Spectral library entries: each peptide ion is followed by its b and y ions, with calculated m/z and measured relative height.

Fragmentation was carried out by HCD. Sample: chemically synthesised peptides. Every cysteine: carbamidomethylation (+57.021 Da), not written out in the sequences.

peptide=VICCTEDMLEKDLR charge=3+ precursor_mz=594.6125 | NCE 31
175.119	8	y1
213.160	18	b2
288.203	85	y2
373.190	4	b3
387.229	1	y6++
403.230	8	y3
452.750	7	y7++
510.263	5	y8++
531.325	15	y4
574.784	4	y9++
625.308	19	y10++
660.367	21	y5
705.324	35	y11++
773.452	16	y6
785.339	100	y12++
841.881	11	y13++
904.492	16	y7
1019.519	16	y8
1148.562	15	y9
1249.609	21	y10
1409.640	2	y11

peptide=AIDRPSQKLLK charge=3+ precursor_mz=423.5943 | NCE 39
147.113	100	y1
185.128	12	b2
187.144	1	y3++
228.632	1	b4++
260.197	66	y2
373.281	17	y3
407.263	3	y7++
485.314	13	y8++
501.376	5	y4
505.293	3	b9++
542.827	21	y9++
599.369	7	y10++
629.434	1	y5
640.341	2	b6
716.466	1	y6
768.400	3	b7
813.519	6	y7
896.495	3	b8

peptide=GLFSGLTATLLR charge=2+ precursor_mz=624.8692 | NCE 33
171.113	24	b2
175.119	16	y1
288.203	8	y2
318.181	18	b3
337.713	1	y6++
394.255	1	y7++
401.287	8	y3
405.213	10	b4
462.235	4	b5
466.282	1	y9++
502.335	22	y4
539.816	2	y10++
573.372	42	y5
575.319	3	b6
674.420	99	y6
676.366	1	b7
747.404	1	b8
787.504	27	y7
844.525	83	y8
931.557	100	y9
1078.625	27	y10

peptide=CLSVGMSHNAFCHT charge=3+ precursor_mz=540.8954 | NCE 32
120.066	3	y1
257.124	62	y2
274.122	64	b2
361.154	37	b3
417.155	25	y3
443.685	23	y7++
487.201	29	y8++
529.231	9	b10++
552.721	12	y9++
564.224	24	y4
581.232	100	y10++
630.766	31	y11++
635.261	28	y5
674.282	73	y12++
730.824	11	y13++
749.304	42	y6
751.310	4	b13++
886.362	21	y7
973.394	42	y8
1161.456	28	y10

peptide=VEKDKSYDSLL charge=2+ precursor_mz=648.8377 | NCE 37
132.102	93	y1
229.118	100	b2
245.186	67	y2
357.213	11	b3
425.719	15	b7++
447.245	9	y4
472.240	58	b4
483.232	17	b8++
526.748	15	b9++
600.335	25	b5
687.367	23	b6
850.430	29	b7
940.462	20	y8
965.457	27	b8
1052.490	87	b9
1068.557	39	y9
1165.573	17	b10
1197.600	11	y10

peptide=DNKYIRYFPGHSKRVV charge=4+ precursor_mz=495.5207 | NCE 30
118.086	14	y1
217.155	1	y2
230.077	12	b2
251.179	1	y4++
294.695	22	y5++
363.224	20	y6++
373.256	6	y3
391.735	1	y7++
395.714	2	b6++
440.262	29	y8++
449.254	8	y11+++
464.567	10	b11+++
477.246	2	b7++
486.949	20	y12+++
493.577	4	b12+++
501.351	20	y4
513.796	5	y9++
521.235	2	b4
541.304	100	y13+++
550.780	6	b8++
584.002	97	y14+++
588.383	57	y5
595.327	5	y10++
621.332	2	b15+++
622.016	14	y15+++
627.817	19	b10++
725.442	4	y6
729.920	3	y12++
782.463	3	y7
811.452	4	y13++
879.516	3	y8
1100.552	1	b8

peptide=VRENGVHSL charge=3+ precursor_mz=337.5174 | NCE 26
110.071	100	H immonium
132.102	22	y1
219.134	26	y2
256.177	25	b2
356.193	63	y3
385.219	33	b3
440.225	12	b8++
455.261	11	y4
456.238	38	y8++
499.262	17	b4
512.283	29	y5
556.284	34	b5
655.352	23	b6

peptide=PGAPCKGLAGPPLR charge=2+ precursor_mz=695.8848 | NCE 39
155.081	65	b2
175.119	41	y1
226.119	48	b3
323.171	9	b4
385.256	6	y3
454.787	5	y9++
482.309	16	y4
534.803	11	y10++
539.330	36	y5
583.329	31	y11++
610.367	41	y6
723.451	19	y7
780.473	100	y8
852.440	4	b9
908.568	48	y9
1068.598	32	y10
1165.651	44	y11
1293.710	10	y13

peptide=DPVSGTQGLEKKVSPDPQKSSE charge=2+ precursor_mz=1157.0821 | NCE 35
213.087	20	b2
312.155	18	b3
399.187	12	b4
450.219	42	y4
456.209	5	b5
557.257	9	b6
578.278	4	y5
675.331	100	y6
685.315	6	b7
742.337	4	b8
762.407	2	b15++
790.358	3	y7
819.920	2	b16++
855.421	5	b9
878.957	2	y16++
887.411	17	y8
929.481	7	y17++
932.476	4	b18++
957.992	7	y18++
974.443	22	y9
984.463	4	b10
996.523	7	b19++
1001.508	13	y19++
1040.039	2	b20++
1051.042	3	y20++
1073.511	5	y10
1083.556	3	b21++
1099.569	40	y21++
1201.606	6	y11
1240.653	9	b12
1329.701	5	y12
1339.722	6	b13
1426.754	4	b14
1458.743	2	y13
1523.806	4	b15
1638.833	2	b16

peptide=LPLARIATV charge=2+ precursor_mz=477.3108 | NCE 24
118.086	3	y1
211.144	12	b2
219.134	8	y2
290.171	1	y3
324.228	2	b3
368.247	3	b7++
372.242	1	y7++
395.265	1	b4
418.771	6	b8++
420.769	100	y8++
551.366	2	b5
559.356	3	y5
630.393	13	y6
664.450	1	b6
735.488	8	b7
743.477	30	y7
836.535	5	b8
840.530	17	y8

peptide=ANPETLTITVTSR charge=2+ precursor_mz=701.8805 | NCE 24
175.119	1	y1
186.087	6	b2
262.151	1	y2
283.140	1	b3
363.199	3	y3
412.183	2	b4
462.267	3	y4
513.230	2	b5
560.814	1	y10++
563.315	11	y5
609.340	100	y11++
626.314	2	b6
666.362	1	y12++
676.399	8	y6
727.362	1	b7
777.446	16	y7
840.446	1	b8
890.531	7	y8
941.494	1	b9
991.578	12	y9
1120.621	3	y10
1217.674	10	y11

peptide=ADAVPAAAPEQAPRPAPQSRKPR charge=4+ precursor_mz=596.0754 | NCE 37
175.119	4	y1
187.071	37	b2
258.108	100	b3
272.172	6	y2
357.177	8	b4
400.267	3	y3
496.955	10	y13+++
518.804	3	y9++
539.969	2	y14+++
572.320	71	y15+++
595.999	45	y16+++
619.678	45	y17+++
643.357	48	y18+++
645.381	6	y11++
675.708	56	y19+++
680.900	3	y12++
744.929	9	y13++
809.450	5	y14++
857.977	77	y15++
893.495	20	y16++
929.014	35	y17++
964.532	27	y18++